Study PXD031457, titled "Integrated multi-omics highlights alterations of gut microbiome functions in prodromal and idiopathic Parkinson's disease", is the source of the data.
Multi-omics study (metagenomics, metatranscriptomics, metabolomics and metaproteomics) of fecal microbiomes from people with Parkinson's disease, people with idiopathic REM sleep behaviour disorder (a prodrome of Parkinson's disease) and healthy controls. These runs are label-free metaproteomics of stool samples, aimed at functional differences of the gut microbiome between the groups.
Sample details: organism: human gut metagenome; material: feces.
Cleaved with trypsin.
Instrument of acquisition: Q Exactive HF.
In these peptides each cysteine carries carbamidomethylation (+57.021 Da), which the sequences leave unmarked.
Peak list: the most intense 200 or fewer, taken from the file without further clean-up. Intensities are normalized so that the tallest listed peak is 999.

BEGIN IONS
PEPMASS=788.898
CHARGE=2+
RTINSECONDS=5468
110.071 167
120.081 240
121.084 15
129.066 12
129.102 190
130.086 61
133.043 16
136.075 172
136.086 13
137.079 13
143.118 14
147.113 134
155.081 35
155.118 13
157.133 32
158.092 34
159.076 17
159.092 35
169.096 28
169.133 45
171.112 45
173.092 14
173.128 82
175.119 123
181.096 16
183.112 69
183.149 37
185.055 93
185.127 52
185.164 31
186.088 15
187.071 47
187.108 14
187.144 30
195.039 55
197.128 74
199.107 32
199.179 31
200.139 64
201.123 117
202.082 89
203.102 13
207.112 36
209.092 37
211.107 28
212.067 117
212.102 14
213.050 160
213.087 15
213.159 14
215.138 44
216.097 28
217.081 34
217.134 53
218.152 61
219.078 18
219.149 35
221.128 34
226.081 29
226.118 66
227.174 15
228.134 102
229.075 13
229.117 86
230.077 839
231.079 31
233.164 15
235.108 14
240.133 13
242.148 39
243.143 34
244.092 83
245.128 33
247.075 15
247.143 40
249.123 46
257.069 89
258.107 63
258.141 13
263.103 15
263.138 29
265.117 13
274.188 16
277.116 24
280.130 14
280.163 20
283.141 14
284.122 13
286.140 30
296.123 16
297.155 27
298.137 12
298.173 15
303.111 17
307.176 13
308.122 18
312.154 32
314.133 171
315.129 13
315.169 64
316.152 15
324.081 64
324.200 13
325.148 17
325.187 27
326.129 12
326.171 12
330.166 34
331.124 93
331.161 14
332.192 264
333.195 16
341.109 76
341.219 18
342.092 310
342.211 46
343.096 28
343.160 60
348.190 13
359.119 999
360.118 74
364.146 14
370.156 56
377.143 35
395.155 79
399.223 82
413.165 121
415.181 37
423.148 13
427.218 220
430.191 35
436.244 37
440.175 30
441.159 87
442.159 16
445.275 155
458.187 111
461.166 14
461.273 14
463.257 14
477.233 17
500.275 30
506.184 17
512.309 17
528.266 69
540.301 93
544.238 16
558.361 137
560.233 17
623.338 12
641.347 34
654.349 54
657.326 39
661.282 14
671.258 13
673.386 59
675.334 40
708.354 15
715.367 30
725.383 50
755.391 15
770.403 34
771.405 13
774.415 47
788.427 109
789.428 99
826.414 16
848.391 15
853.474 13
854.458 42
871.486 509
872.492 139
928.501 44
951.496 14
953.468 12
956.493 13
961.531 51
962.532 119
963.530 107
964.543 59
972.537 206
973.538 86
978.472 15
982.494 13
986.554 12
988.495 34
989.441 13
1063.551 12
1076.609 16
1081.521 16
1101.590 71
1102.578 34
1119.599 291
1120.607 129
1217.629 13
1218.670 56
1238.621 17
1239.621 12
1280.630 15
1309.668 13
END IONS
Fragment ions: 120.081 [Imm-F] | 121.084 [Imm-F iso1] | 129.102 [y1-H2O] | 130.086 [y1-NH3] | 147.113 [y1] | 158.092 [int(NA-CO)] | 171.112 [int(TP-CO)] | 181.096 [int(TP-H2O)] | 186.088 [int(NA)] | 199.107 [int(TP)] | 199.179 [int(LI-CO)] | 200.139 [y2-H2O] | 201.123 [y2-NH3] | 202.082 [a2] | 211.107 [int(EV-H2O)] | 212.067 [b2-H2O] | 213.050 [b2-NH3] | 216.097 [int(NE-CO)] | 217.081 [int(TD)] | 218.152 [y2] | 219.149 [int(VF-CO)] | 221.128 [int(FT-CO)] | 226.081 [int(NE-H2O)] | 227.174 [int(LI)] | 228.134 [int(IN)] | 229.117 [int(EV)] | 230.077 [b2] | 231.079 [b2 iso1] | 244.092 [int(NE)] | 247.143 [int(VF)] | 249.123 [int(FT)] | 296.123 [int(PTD-H2O)] | 312.154 [int(TDL-H2O)] | 314.133 [int(PTD)] | 315.169 [y3-NH3] | 325.148 [int(NEV-H2O)] | 330.166 [int(TDL)] | 331.124 [a3] | 332.192 [y3] | 333.195 [y3 iso1] | 341.109 [b3-H2O] | 341.219 [int(LIN)] | 342.092 [b3-NH3] | 343.096 [b3-NH3 iso1] | 343.160 [int(NEV)] | 348.190 [int(VFT)] | 359.119 [b3] | 360.118 [b3 iso1] | 415.181 [int(TPTD)] | 427.218 [int(PTDL)] | 430.191 [a4] | 436.244 [y8++] | 440.175 [b4-H2O] | 441.159 [b4-NH3] | 442.159 [b4-NH3 iso1] | 445.275 [y4] | 458.187 [b4] | 477.233 [int(EVFT)] | 540.301 [int(PTDLI)] | 558.361 [y5] | 673.386 [y6] | 853.474 [y8-H2O] | 854.458 [y8-NH3] | 871.486 [y8] | 872.492 [y8 iso1] | 972.537 [y9] | 973.538 [y9 iso1] | 1101.590 [y10-H2O] | 1102.578 [y10-NH3] | 1119.599 [y10] | 1120.607 [y10 iso1] | 1218.670 [y11]
Candidates, best first:
1. DNEVFTPTDLINAK, probability 99%
Formula: C69H109N17O25; Backbone bonds with an ion: 11 of 13; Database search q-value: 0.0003; Precursor neutral mass: 1575.781 Da; Order not fixed by the main ion series: D1-N2, P7-T8